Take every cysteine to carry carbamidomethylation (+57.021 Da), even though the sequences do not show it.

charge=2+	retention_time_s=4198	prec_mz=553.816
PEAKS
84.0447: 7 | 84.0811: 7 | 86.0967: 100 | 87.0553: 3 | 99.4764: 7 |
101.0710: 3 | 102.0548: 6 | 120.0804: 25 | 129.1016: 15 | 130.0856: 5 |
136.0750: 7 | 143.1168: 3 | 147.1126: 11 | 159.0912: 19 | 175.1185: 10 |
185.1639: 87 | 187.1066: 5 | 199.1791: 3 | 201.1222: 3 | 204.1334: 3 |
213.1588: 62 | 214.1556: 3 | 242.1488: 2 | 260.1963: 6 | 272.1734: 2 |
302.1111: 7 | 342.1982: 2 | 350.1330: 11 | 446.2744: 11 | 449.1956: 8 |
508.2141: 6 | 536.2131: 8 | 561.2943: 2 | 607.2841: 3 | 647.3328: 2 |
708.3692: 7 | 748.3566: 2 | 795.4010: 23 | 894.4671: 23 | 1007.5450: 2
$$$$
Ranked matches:
#1 VLVSFDWLK, 99%
Formula: C55H83N11O13 | Backbone bonds with an ion: 7 of 8 | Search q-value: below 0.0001 | Organism: Phaeodactylum tricornutum | Observed mass: 1105.617 Da | Order not fixed by the main ion series: F5-D6
Peak identities: 84.0811 -> Imm-K-NH3, 86.0967 -> Imm-L/I, 120.0804 -> Imm-F, 129.1016 -> y1-H2O, 130.0856 -> y1-NH3, 147.1126 -> y1, 159.0912 -> Imm-W, 185.1639 -> a2, 187.1066 -> internal-VS, 213.1588 -> b2, 260.1963 -> y2, 302.1111 -> internal-DW, 350.1330 -> internal-SFD, 446.2744 -> y3, 536.2131 -> internal-SFDW, 708.3692 -> y5, 795.4010 -> y6, 894.4671 -> y7, 1007.5450 -> y8

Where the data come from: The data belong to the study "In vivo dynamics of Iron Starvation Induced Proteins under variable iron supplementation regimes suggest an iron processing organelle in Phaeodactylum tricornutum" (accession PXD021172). organism=Phaeodactylum tricornutum. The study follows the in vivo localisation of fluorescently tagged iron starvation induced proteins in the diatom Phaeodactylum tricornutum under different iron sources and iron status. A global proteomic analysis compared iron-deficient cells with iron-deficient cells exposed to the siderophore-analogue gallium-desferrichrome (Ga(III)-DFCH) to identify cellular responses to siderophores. Recorded for this sample: material: cells. Peptides were generated by digestion with trypsin. Mass spectrometer: Q Exactive Plus.